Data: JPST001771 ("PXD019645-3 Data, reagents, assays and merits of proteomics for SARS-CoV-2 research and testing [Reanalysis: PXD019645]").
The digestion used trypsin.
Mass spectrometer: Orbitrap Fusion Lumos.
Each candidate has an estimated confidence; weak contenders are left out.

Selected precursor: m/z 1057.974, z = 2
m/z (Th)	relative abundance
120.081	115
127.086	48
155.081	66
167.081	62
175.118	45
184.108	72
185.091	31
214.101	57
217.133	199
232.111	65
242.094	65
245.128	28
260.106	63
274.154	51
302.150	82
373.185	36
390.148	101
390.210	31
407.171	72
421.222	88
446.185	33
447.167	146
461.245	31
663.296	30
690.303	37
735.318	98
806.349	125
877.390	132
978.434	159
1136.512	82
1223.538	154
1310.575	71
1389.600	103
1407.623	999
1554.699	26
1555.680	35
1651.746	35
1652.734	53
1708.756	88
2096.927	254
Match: QMFGPFPSSSATAAC(cam)NATNR (prob. 0.99)
Theoretical neutral mass: 2113.9310 Da | Intensity explained: 84% | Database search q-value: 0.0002
What each peak is:
1407.623 y14
217.133 int(PF-28)
978.434 y9
1223.538 y12
447.167 b4-17
877.390 y8
806.349 y7
120.081 immonium F
1389.600 y14-18
390.148 b3-17
735.318 y6
1708.756 y17
302.150 int(FGP)
1136.512 y11
407.171 b3
1310.575 y13
155.081 int(GP)
242.094 b2-18
232.111 a2
260.106 b2
167.081 int(PS-18)
127.086 int(GP-28)
175.118 y1
690.303 b6-18
373.185 y3-17
1651.746 y16
446.185 b4-18
390.210 y3
185.091 int(PS)
461.245 y4
245.128 int(PF)
1554.699 y15